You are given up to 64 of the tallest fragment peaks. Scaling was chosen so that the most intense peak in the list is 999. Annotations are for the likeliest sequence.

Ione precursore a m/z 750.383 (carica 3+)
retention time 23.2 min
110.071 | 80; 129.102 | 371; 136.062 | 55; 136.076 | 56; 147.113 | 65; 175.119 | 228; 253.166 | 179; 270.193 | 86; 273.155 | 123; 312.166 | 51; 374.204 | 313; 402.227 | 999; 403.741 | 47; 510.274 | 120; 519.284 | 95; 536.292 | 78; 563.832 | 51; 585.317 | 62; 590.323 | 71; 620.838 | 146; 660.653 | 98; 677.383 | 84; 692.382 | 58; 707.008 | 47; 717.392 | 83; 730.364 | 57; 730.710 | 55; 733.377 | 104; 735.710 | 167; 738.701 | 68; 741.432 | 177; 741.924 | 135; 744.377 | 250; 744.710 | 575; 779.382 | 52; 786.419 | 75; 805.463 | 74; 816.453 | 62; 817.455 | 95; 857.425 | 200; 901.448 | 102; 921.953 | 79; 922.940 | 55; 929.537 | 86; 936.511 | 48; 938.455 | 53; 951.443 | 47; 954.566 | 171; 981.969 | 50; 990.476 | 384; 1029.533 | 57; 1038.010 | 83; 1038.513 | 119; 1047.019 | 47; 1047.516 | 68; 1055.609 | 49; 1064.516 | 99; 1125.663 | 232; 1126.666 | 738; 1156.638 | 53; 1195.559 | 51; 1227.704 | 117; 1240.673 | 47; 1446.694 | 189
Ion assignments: 175.119: y1 +R, 590.323: y5, 402.227: y7++ +GR, 779.382: y13++, 857.425: y15++ +GV, 921.953: y16++ +E, 990.476: y17++ +H, 660.653: y17+++, 270.193: b2 +IR, 536.292: b4 +HE, 692.382: b6 +GV, 805.463: b7 +L, 936.511: b8 +M, 519.284: b9++ +T, 1446.694: b12 +MYD, 1038.010: b18++, 786.419: y7-NH3, 901.448: y8-NH3, 1064.516: y9-NH3, 1195.559: y10-NH3, 981.969: y17-NH3++, 253.166: b2-NH3, 510.274: b9-H2O++, 744.377: precursor-H2O+++, 744.710: precursor-NH3+++, 110.071: Imm-H, 136.076: Imm-Y, 1038.513: b18++ 13C
Possible sequences: {"IRHEGVLMTMYDGRTNLSR": "99%"}
Modified residues: none
Chemical formula: C94H157N31O29S2
Protein's organism: Akkermansia muciniphila
Observed mass: 2248.127 Da
Order not fixed by the main ion series: I1-R2, G5-V6, M10-D12, G13-R14, T15-S18

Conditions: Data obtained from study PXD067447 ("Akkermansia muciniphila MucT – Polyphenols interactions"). Taxonomy: Akkermansia muciniphila ATCC BAA-835. Experimental condition: strain: MucT (ATCC BAA-835); material: cells; medium: basal medium; treatment: vehicle control; time: 12 h. Proteins were subjected to digestion with trypsin. Which instrument and fragmentation? Orbitrap Exploris 480 and HCD.